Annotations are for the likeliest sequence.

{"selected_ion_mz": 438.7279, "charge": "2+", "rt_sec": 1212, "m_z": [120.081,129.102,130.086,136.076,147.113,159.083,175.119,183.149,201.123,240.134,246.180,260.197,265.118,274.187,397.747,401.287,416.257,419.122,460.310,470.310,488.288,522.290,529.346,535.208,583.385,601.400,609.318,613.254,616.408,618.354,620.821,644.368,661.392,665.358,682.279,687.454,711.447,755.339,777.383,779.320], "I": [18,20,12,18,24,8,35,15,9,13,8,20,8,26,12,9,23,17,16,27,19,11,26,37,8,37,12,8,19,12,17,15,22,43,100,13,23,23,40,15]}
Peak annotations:
- 147.11: y1 +K
- 260.20: y2 +L
- 777.38: y7
- 129.10: y1-H2O
- 130.09: y1-NH3
Best match: VDGMDVLK
P(correct): 90%
Competing matches: none
Modifications: none
Molecular formula: C37H65N9O13S
Calculated monoisotopic mass: 875.4423 Da
Error: -1.1 ppm
Backbone bonds with an ion: 3 of 7
Precursor neutral mass: 875.441 Da
Order taken from the database: D2-V6

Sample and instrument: organism=Polytomella sp. SAG 198.80. Experimental condition: strain: SAG 198.80; material: cells; medium: HAP medium with acetate (1 gC/L); time: exponential growth phase. For digestion, trypsin was used. Data were collected on Q Exactive HF.